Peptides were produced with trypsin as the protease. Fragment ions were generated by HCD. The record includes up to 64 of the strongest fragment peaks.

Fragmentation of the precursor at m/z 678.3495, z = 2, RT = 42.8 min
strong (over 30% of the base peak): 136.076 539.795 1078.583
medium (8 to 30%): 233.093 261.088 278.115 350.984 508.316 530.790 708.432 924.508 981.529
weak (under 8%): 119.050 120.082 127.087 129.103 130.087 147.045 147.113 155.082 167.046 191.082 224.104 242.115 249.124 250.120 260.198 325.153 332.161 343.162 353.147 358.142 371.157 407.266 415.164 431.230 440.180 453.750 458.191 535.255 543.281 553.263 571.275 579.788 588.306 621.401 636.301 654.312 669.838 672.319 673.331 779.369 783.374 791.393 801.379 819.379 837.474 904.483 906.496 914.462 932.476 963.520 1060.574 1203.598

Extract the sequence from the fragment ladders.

Precursor at m/z 678.3495 and 2+, hence neutral mass 1354.684 Da.

y series, C-terminal end first, starting from the mass of water plus a proton (19.018):
y1 147.113: +128.095 = K
y2 260.198: +113.085 = L/I
y3 407.266: +147.068 = F
y4 508.316: +101.050 = T
y5 621.401: +113.085 = L/I
y6 708.432: +87.031 = S
y7 837.474: +129.042 = E
y8 924.508: +87.034 = S
y9 981.529: +57.021 = G
y10 1078.583: +97.054 = P
MH+ - last y ion: 277.11 = possibly N + Y

That gives [277.11]PGSESLTFLK; these steps do not settle the rest. Read L as L or I.

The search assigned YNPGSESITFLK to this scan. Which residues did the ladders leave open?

277.11 Da is YN, whose residues add up to 277.106.
Its calculated mass is 1354.677 Da, and the precursor gives 1354.684.

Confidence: 0.99
Ions assigned: immonium F 120.082, internal PG-CO 127.087, y1-H2O+ 129.103, y1-NH3+ 130.087, immonium Y 136.076, y1+ 147.113, internal PG 155.082, internal PGS-H2O 224.104, internal PGS 242.115, internal TF 249.124, a2+ 250.120, y2+ 260.198, b2-NH3+ 261.088, b2+ 278.115, b3-NH3+ 358.142, internal PGSE 371.157, y3+ 407.266, b4-NH3+ 415.164, y8-H2O++ 453.750, internal PGSES 458.191, y4+ 508.316, y10-H2O++ 530.790, y10++ 539.795, internal PGSESI 571.275, y11-NH3++ 588.306, y5+ 621.401, precursor-NH3++ 669.838, y6+ 708.432, y7+ 837.474, y8-H2O+ 906.496, y8+ 924.508, y9-H2O+ 963.520, y9+ 981.529, y10-H2O+ 1060.574, y10+ 1078.583